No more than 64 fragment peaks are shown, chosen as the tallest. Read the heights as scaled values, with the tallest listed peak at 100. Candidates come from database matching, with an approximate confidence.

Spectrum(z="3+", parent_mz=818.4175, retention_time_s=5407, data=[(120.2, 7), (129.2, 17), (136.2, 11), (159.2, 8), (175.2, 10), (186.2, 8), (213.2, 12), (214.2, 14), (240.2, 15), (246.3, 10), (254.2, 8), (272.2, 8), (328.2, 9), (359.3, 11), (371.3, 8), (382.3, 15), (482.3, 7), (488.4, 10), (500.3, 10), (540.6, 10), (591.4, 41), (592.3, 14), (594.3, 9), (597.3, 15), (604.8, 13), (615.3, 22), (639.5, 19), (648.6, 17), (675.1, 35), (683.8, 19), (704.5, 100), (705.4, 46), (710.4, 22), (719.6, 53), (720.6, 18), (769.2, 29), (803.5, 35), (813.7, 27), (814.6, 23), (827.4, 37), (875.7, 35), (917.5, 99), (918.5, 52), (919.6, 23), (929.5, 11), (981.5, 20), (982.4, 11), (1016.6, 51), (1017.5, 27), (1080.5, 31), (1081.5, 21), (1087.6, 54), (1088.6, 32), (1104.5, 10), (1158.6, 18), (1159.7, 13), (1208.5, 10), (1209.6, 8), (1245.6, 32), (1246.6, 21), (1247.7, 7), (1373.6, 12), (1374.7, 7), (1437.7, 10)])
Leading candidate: EKLEDPDPGVQSAAVNVICELAR, probability 99%
PTMs: none
Elemental formula: C104H173N29O37S
Mass error: +1.6 ppm
Matched intensity: 83%
Cleavages seen: 18 of 22
Source protein: AP-3 complex subunit delta-1 (Ap3d1, O54774)
Position in protein: 190-212
Protein's organism: Mus musculus
Fragment assignments: y1 175.2, b3 2+ 186.2, b2-H2O 240.2, y2 246.3, y3 359.3, b3 371.3, b4-H2O 482.3, y4 488.4, b4 500.3, y5 591.4, y5 isotope 592.3, b5-H2O 597.3, b11 2+ 604.8, b5 615.3, b12-H2O 2+ 639.5, b12 2+ 648.6, b13-H2O 2+ 675.1, b13 2+ 683.8, y6 704.5, y6 isotope 705.4, b14-H2O 2+ 710.4, b14 2+ 719.6, b15 2+ 769.2, y7 803.5, b7 827.4, b17 2+ 875.7, y8 917.5, y8 isotope 918.5, b9 981.5, b9 isotope 982.4, y9 1016.6, y9 isotope 1017.5, b10 1080.5, b10 isotope 1081.5, y10 1087.6, y10 isotope 1088.6, b21 2+ 1104.5, y11 1158.6, y11 isotope 1159.7, b11 1208.5, b11 isotope 1209.6, y12 1245.6, y12 isotope 1246.6, y13 1373.6, y13 isotope 1374.7, b14 1437.7

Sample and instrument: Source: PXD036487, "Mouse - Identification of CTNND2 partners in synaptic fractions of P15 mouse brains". The sample originates from Mus musculus. Conditions of this sample: strain: Swiss; material: brain synaptic membrane fraction; time: postnatal day 15. enzyme=trypsin. The peptide ions were fragmented by HCD; the mass spectrometer was Orbitrap Fusion. Fragment masses are of low resolution, good to about 0.5 m/z.